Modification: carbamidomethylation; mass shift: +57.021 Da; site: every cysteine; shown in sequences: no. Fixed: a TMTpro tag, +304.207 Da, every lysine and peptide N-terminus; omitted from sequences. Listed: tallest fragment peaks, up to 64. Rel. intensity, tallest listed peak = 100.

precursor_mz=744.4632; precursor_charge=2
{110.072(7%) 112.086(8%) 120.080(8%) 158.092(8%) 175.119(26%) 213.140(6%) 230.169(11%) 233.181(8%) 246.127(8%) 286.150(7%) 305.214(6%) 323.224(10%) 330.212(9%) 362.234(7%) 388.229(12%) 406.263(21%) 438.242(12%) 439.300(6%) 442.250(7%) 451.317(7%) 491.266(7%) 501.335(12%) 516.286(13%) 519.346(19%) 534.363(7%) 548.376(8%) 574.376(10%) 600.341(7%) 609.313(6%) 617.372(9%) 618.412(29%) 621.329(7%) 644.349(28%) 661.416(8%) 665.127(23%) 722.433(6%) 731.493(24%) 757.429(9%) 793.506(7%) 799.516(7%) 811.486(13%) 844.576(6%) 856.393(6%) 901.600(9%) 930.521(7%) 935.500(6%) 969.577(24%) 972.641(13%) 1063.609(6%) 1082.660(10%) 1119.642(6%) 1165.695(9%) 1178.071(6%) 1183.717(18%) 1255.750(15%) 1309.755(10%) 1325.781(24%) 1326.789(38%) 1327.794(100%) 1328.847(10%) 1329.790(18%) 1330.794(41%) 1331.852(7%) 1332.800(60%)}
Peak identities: [(175.12, "y1 +R"), (388.23, "y4 +GVG"), (516.29, "y5 +Q"), (644.35, "y7 +GA"), (757.43, "y8 +I"), (969.58, "y10 +VL"), (1082.66, "y11 +L"), (406.26, "b1 +T"), (519.35, "b2 +L"), (618.41, "b3 +V"), (731.49, "b4 +L"), (844.58, "b5 +I"), (901.60, "b6 +G"), (972.64, "b7 +A"), (158.09, "y1-NH3"), (501.34, "b2-H2O"), (112.09, "R-NH3 immonium"), (305.21, "intact tag")]
Ranked matches:
1) TLVLIGAQGVGR: secure
Intensity explained: 31% | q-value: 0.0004 | Observed mass: 1486.912 Da

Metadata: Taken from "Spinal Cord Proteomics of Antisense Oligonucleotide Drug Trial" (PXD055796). The material is from Homo sapiens. The sample: run type: fraction series; material: spinal cord tissue; extract: high-pH reversed-phase peptide fraction; fraction: 28. Protease used: trypsin. Acquired on Orbitrap Astral with HCD.